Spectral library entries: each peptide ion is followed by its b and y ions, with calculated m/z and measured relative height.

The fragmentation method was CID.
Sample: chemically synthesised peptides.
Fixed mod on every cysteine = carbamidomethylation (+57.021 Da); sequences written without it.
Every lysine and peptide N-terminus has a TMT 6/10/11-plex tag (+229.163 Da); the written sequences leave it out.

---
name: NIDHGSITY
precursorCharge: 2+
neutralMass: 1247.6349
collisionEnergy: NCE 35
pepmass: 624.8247
mzs: [283.129, 355.195, 383.706, 396.213, 427.222, 457.297, 483.245, 483.764, 534.288, 572.324, 677.325, 709.383, 766.405, 792.352, 853.437, 966.521]
intensities: [10, 12, 27, 2, 100, 2, 4, 67, 79, 21, 8, 27, 10, 2, 12, 10]
label: ["y2", "b4(2+)", "b5(2+)", "y3", "b6(2+)", "b2", "y4", "b7(2+)", "b8(2+)", "b3", "y6", "b4", "b5", "y7", "b6", "b7"]

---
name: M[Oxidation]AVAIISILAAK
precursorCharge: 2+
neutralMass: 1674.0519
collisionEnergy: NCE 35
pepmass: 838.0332
mzs: [376.276, 377.206, 447.313, 448.243, 472.821, 518.350, 547.311, 614.416, 618.348, 631.434, 649.934, 731.432, 744.518, 831.550, 844.516, 931.548, 944.634, 1044.632, 1057.718, 1128.755, 1157.717, 1227.824, 1228.754, 1298.861, 1299.791]
intensities: [61, 21, 66, 27, 5, 76, 33, 3, 35, 83, 2, 53, 33, 17, 20, 16, 100, 8, 48, 82, 25, 25, 30, 28, 25]
label: ["y1", "b1", "y2", "b2", "y7(2+)", "y3", "b3", "y10(2+)", "b4", "y4", "y11(2+)", "b5", "y5", "y6", "b6", "b7", "y7", "b8", "y8", "y9", "b9", "y10", "b10", "y11", "b11"]

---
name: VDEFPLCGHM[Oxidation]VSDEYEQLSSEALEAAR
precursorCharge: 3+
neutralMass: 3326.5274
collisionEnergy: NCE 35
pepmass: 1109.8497
mzs: [444.266, 446.236, 559.320, 573.308, 630.357, 642.816, 716.334, 720.377, 733.860, 759.400, 765.868, 798.381, 809.384, 817.429, 846.432, 855.894, 866.897, 899.411, 930.513, 931.419, 933.464, 948.945, 1012.950, 1022.462, 1046.548, 1077.472, 1090.544, 1141.501, 1147.566, 1174.606, 1198.043, 1199.518, 1241.559, 1256.060, 1284.624, 1285.075, 1303.649, 1304.586, 1349.596, 1378.120, 1385.115, 1441.657, 1442.642, 1466.712, 1500.155, 1506.178, 1530.728, 1541.697, 1577.215, 1595.755, 1710.782, 1797.814, 1896.882]
intensities: [24, 6, 6, 18, 15, 35, 38, 32, 15, 21, 26, 3, 15, 3, 24, 15, 26, 21, 21, 21, 41, 3, 29, 6, 53, 100, 29, 15, 18, 29, 41, 18, 29, 3, 18, 9, 24, 18, 12, 6, 18, 21, 15, 24, 3, 15, 6, 15, 21, 24, 6, 26, 3]
label: ["b2", "y4", "y5", "b3", "y6", "b9(2+)", "b10(2+)", "b4", "y13(2+)", "y7", "b11(2+)", "y14(2+)", "b12(2+)", "b5", "y8", "y15(2+)", "b13(2+)", "y16(2+)", "b6", "b14(2+)", "y9", "y17(2+)", "b15(2+)", "y18(2+)", "y10", "b16(2+)", "b7", "b17(2+)", "b8", "y11", "b18(2+)", "y21(2+)", "b19(2+)", "y22(2+)", "b9", "b20(2+)", "y12", "y23(2+)", "b21(2+)", "y24(2+)", "b22(2+)", "b23(2+)", "y25(2+)", "y13", "y26(2+)", "b24(2+)", "b11", "b25(2+)", "b26(2+)", "y14", "y15", "y16", "y17"]